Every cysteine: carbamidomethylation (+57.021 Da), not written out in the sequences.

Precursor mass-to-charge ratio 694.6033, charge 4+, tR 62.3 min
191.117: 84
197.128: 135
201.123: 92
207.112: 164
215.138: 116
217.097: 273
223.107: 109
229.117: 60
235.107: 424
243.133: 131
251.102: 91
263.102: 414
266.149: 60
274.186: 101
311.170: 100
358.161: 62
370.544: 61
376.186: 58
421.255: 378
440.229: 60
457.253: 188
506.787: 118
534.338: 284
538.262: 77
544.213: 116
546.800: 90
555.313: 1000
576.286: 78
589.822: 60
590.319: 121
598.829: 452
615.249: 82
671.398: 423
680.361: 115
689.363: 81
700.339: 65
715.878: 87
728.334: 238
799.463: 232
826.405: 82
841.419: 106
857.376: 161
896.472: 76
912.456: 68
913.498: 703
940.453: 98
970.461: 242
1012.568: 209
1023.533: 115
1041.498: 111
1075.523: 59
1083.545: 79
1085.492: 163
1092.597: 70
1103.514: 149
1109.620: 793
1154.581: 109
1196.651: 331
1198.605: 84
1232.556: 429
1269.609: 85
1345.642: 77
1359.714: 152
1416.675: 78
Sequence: FDIELAHGGYELAYSPVNQHIFVR
Match probability: 99%
Could also be: nothing close
Calculated monoisotopic mass: 2774.3816 Da; Matched intensity: 78%; Cleavages seen: 17 of 23; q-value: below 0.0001; Source protein: Iron starvation induced protein (ISIP1, B7GA90); Position in protein: 217-240; Order taken from the database: F1-D2, E4-H7, V23-R24
Peak labels:
| m/z | ion |
|---|---|
| 555.31 | y9²⁺ |
| 1109.62 | y9 |
| 913.50 | y7 |
| 598.83 | y10²⁺ |
| 1232.56 | b11 |
| 235.11 | a2 |
| 671.40 | y5 |
| 263.10 | b2 |
| 421.26 | y3 |
| 1196.65 | y10 |
| 534.34 | y4 |
| 799.46 | y6 |
| 1012.57 | y8 |
| 457.25 | y7²⁺ |
| 1359.71 | y11 |
| 1103.51 | b10 |
| 197.13 | internal PV |
| 243.13 | internal IE |
| 590.32 | y10-NH3²⁺ |
| 506.79 | y8²⁺ |
| 215.14 | internal IE-CO |
| 680.36 | y11²⁺ |
| 223.11 | internal YS-CO |
| 274.19 | y2 |
| 311.17 | internal PVN |
| 940.45 | b9 |
| 201.12 | internal DI-CO |
| 251.10 | internal YS |
| 546.80 | y9-NH3²⁺ |
| 715.88 | y12²⁺ |
| 826.41 | b7 |
| 576.29 | internal PVNQH |
| 1416.68 | b13 |
| 1345.64 | b12 |
| 896.47 | y7-NH3 |
| 1092.60 | y9-NH3 |
| 912.46 | a9 |
| 358.16 | internal DIE |
| 370.54 | y9³⁺ |
| 229.12 | internal DI |
| 589.82 | y10-H2O²⁺ |
| 1075.52 | a10 |
| 376.19 | b3 |

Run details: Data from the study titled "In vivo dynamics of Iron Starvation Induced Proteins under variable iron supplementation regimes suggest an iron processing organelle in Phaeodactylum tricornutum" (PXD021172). The sample derives from Phaeodactylum tricornutum. Sample details: material: cells. Protease for the digest: trypsin. The mass spectrometer used for acquisition was Q Exactive Plus.